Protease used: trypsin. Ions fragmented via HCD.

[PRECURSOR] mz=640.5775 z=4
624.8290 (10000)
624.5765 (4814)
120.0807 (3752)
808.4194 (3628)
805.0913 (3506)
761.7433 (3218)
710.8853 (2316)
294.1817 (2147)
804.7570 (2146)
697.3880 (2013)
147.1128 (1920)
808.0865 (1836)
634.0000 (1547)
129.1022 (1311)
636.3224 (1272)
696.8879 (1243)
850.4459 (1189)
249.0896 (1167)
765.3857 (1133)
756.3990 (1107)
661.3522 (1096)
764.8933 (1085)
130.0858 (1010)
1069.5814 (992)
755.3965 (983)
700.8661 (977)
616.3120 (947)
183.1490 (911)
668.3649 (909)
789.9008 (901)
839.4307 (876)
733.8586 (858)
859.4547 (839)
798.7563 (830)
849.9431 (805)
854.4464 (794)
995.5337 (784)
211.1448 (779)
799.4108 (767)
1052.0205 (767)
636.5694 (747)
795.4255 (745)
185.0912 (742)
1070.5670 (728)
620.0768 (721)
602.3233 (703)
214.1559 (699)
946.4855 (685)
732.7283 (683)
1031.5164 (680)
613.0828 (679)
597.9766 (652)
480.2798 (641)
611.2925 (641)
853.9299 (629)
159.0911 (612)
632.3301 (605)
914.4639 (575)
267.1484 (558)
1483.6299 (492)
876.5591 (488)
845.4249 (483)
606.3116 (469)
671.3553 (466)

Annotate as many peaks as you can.
y1 +K 147.1128
y2 +F 294.1817
y4 +SV 480.2798
y6 +ST 668.3649
y7 +S 755.3965
y8 +V 854.4464
y12^2 700.8661
y13^2 +Q 764.8933
y15^2 +GL 849.9431
y19^3 732.7283
y20^3 +S 761.7433
y21^3 +E 804.7570
b9 1031.5164
b16^2 946.4855
y1-18 129.1022
y1-17 130.0858
a2 249.0896
precursor-64^4 624.5765
precursor-17^4 636.3224
imm. F 120.0807
precursor-64^4 isotope 624.8290
precursor-17^4 isotope 636.5694
y21^3 isotope 805.0913
y15^2 isotope 850.4459

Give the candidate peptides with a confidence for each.
M[Oxidation]ESLRLDGLQQRFDVSSTSVFK
P(correct): 0.99

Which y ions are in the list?
y1, y2, y4, y6, y7, y8, y12, y13, y15, y19, y20 and y21.

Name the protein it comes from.
Protein Niban 2 (NIBAN2, Q96TA1), residues 409 to 430.

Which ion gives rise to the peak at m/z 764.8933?
At m/z 764.8933: y13^2, corresponding to the last 13 residues (QQRFDVSSTSVFK), charge 2+.

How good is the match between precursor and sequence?
The mass error is +0.4 ppm, as the calculated m/z is 640.5772.